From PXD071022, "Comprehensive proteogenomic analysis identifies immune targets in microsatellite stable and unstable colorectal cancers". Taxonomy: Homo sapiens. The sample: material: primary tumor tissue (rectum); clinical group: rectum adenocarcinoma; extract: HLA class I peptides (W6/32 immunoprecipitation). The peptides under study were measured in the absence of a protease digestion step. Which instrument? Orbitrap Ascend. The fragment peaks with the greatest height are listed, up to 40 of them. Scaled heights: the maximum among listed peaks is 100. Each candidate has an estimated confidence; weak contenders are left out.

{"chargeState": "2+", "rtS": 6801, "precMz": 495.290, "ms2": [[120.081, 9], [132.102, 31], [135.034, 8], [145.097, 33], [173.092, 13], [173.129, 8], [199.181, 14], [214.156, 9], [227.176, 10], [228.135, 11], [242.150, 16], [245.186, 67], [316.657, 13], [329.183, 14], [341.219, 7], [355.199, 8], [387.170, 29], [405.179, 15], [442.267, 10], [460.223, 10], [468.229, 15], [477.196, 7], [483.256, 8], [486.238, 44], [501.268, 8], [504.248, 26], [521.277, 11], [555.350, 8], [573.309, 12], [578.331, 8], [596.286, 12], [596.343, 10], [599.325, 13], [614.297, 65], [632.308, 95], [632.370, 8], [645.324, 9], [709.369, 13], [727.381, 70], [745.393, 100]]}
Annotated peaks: 132.102 = y1 +L; 245.186 = y2 +L; 173.092 = b2 +TA; 405.179 = b4 +MT; 504.248 = b5 +V; 632.308 = b6 +Q; 745.393 = b7 +I; 227.176 = y2-H2O; 387.170 = b4-H2O; 486.238 = b5-H2O; 614.297 = b6-H2O; 727.381 = b7-H2O; 145.097 = a2; 214.156 = int. QI-CO; 228.135 = int. VQ; 242.150 = int. QI; 329.183 = int. TVQ; 341.219 = int. VQI; 442.267 = int. TVQI; 460.223 = int. MTVQ
First choice: TAMTVQILL
Confidence: 0.99
Could also be: none close
Mods: none; Calculated monoisotopic mass: 988.5627 Da; Intensity explained: 77%; Bonds covered: 6 of 8; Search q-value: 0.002; Measured neutral mass: 988.565 Da; Order not shown by the fragments: T1-A2, M3-T4